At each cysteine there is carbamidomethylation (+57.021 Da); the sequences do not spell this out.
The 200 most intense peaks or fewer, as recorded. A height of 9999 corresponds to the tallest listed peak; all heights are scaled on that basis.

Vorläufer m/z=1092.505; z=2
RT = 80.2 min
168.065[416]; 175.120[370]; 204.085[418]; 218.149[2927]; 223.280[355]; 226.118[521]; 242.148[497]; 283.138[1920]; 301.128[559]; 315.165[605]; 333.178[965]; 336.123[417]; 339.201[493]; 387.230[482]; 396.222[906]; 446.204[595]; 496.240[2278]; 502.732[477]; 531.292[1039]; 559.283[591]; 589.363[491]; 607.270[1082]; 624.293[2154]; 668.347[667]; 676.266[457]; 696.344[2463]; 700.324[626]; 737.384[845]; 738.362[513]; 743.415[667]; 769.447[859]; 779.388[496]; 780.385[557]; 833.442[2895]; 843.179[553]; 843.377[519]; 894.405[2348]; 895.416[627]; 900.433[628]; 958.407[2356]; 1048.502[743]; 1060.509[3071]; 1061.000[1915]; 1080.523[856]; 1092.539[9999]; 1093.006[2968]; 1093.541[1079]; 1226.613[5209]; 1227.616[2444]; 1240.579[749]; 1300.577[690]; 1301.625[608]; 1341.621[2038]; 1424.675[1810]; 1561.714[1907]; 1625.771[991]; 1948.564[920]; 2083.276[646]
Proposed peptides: {"GPQLYHM[+15.9949]DPSGTFIQYDAK": 0.99}
Modified residues: oxidation on M7 | Calculated mass: 2182.9994 Da | Share of listed intensity explained: 54% | Cleavages seen: 12 of 18 | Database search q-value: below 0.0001 | Source protein: Proteasome subunit alpha type (MEDL_2383, A0A8S3PV36) | Protein's organism: Mytilus edulis | Measured neutral mass: 2182.995 Da | Stretches of unproven order: G1-Q3, P9-T12, A18-K19
Explained peaks: 218.149 is y2 | 333.178 is y3 | 496.240 is y4 | 624.293 is y5 | 737.384 is y6 | 1226.613 is y11 | 1341.621 is y12 | 283.138 is b3 | 396.222 is b4 | 559.283 is b5 | 696.344 is b6 | 843.377 is b7 | 958.407 is b8 | 1300.577 is b12 | 315.165 is y3-H2O | 607.270 is y5-NH3 | 1561.714 is y14-CH4SO | 894.405 is b8-CH4SO | 531.292 is a5 | 668.347 is a6 | 1060.509 is prec-CH4SO^2 | 226.118 is internal PQ | 242.148 is internal QL | 301.128 is internal YH | 339.201 is internal PQL | 895.416 is b8-CH4SO 13C | 1227.616 is y11 13C

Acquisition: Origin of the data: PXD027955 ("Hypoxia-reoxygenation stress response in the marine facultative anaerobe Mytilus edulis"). Sample organism: Mytilus edulis. Experimental condition: material: digestive gland mitochondria; extract: phosphoprotein enrichment; treatment: hypoxia-reoxygenation (10 min anoxia, 15 min reoxygenation). The peptides come from proteins digested with trypsin. The spectra were recorded on Q Exactive.